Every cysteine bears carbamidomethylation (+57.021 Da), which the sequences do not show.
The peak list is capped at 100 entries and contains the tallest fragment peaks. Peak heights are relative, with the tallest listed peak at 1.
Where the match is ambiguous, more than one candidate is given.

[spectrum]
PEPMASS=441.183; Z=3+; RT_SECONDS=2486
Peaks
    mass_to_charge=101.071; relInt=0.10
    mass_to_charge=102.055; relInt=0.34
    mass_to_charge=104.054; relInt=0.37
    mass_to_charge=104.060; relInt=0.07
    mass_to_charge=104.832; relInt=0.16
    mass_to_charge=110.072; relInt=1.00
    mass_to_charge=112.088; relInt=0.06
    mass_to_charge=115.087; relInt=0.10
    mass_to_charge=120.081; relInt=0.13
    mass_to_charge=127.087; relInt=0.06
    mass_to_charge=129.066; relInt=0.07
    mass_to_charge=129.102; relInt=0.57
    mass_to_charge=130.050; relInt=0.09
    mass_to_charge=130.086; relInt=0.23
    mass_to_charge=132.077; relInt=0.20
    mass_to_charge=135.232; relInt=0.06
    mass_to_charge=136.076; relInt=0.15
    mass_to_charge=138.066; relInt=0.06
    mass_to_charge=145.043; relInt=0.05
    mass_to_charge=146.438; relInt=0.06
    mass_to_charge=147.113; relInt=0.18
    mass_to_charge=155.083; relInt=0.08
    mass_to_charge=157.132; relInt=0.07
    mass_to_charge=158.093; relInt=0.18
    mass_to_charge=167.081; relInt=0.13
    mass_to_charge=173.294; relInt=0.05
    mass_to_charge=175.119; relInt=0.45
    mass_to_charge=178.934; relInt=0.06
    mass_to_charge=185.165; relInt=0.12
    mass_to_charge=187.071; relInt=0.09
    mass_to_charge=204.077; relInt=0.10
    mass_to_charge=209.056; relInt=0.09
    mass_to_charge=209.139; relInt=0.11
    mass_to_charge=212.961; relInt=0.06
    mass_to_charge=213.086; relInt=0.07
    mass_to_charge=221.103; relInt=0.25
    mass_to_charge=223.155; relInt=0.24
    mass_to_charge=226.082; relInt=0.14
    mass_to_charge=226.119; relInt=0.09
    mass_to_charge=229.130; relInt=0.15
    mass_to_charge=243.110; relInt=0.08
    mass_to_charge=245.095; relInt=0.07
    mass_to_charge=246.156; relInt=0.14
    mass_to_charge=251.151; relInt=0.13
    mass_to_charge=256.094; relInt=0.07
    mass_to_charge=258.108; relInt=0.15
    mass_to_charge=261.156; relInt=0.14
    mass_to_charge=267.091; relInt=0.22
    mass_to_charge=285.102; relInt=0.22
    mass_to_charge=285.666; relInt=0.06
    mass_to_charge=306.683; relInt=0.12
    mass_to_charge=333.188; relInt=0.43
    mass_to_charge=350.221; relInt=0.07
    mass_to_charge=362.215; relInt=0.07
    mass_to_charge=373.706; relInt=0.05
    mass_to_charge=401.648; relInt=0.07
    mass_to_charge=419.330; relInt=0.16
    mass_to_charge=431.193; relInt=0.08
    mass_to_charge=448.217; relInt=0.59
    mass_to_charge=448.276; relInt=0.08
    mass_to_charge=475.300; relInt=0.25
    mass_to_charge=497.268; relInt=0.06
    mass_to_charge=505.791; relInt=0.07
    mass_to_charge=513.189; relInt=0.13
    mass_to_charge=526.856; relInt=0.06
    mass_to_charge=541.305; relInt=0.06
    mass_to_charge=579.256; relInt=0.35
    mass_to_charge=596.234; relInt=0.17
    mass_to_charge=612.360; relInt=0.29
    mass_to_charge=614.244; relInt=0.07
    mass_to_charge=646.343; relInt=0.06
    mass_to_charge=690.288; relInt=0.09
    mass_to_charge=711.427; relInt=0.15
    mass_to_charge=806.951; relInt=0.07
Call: M[Oxidation]HPMTEMDSAR, 0.98
Cleavages seen: 7 of 10
Species: Bordetella bronchiseptica
Measured neutral mass: 1320.527 Da
Order not shown by the fragments: M1-H2, P3-T5
Annotation:
ion	m/z
y1	175.119
y2	246.156
y3	333.188
y4	448.217
y5	579.256
b2	285.102
b5	614.244
y1-NH3	158.093
y2-NH3	229.130
y4-NH3	431.193
y6-H2O	690.288
b2-CH4SO	221.103
b2-H2O	267.091
b5-H2O	596.234
immonium E	102.055
immonium M	104.054
immonium H	110.072
immonium R-NH3	112.088

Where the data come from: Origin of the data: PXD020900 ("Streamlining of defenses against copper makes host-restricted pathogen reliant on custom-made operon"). Taxon: Bordetella bronchiseptica. The sample: material: cells; medium: Stainer-Scholte medium. Protease used: trypsin. Acquired on Q Exactive.